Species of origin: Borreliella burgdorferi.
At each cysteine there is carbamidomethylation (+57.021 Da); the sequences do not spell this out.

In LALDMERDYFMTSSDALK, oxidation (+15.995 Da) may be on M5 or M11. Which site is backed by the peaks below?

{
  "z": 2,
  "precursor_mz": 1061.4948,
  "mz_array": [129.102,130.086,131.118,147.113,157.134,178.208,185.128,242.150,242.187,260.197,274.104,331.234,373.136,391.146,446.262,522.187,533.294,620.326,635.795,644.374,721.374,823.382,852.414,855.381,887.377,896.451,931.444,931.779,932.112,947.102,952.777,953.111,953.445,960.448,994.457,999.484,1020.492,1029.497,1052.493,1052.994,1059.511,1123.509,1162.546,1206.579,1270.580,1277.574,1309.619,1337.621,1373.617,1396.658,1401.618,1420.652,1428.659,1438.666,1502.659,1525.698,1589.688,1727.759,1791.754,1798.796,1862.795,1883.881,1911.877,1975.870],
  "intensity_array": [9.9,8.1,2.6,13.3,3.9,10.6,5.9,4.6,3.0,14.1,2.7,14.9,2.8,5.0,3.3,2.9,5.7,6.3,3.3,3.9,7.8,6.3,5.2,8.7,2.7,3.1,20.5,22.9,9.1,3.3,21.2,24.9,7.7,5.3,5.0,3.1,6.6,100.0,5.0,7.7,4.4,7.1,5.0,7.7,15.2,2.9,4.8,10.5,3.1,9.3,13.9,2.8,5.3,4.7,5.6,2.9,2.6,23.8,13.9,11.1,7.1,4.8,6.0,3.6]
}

M5 carries the modification: LALDM[Oxidation]ERDYFMTSSDALK. The modification must be on M5, not on M11, to fit y8 at 852.414, b9 at 1123.509 and b10 at 1270.580.

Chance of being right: 99%
Fragment ions: 129.102 -> y1-H2O, 130.086 -> y1-NH3, 147.113 -> y1, 157.134 -> a2, 185.128 -> b2, 242.187 -> y2-H2O, 260.197 -> y2, 274.104 -> int SDA, 331.234 -> y3, 391.146 -> int TSSD, 446.262 -> y4, 533.294 -> y5, 620.326 -> y6, 635.795 -> b10++, 721.374 -> y7, 823.382 -> y14-CH4SO++, 852.414 -> y8, 855.381 -> y14++, 887.377 -> b15-H2O++, 896.451 -> b8-CH4SO, 960.448 -> b8, 999.484 -> y9, 1029.497 -> p-CH4SO++, 1052.493 -> p-H2O++, 1052.994 -> p-H2O++ 13C, 1059.511 -> b9-CH4SO, 1123.509 -> b9, 1162.546 -> y10, 1206.579 -> b10-CH4SO, 1270.580 -> b10, 1277.574 -> y11, 1337.621 -> b11-CH4SO, 1373.617 -> a11, 1401.618 -> b11, 1438.666 -> b12-CH4SO, 1502.659 -> b12, 1525.698 -> b13-CH4SO, 1589.688 -> b13, 1727.759 -> b15-CH4SO, 1791.754 -> b15, 1798.796 -> b16-CH4SO, 1862.795 -> b16, 1911.877 -> b17-CH4SO, 1975.870 -> b17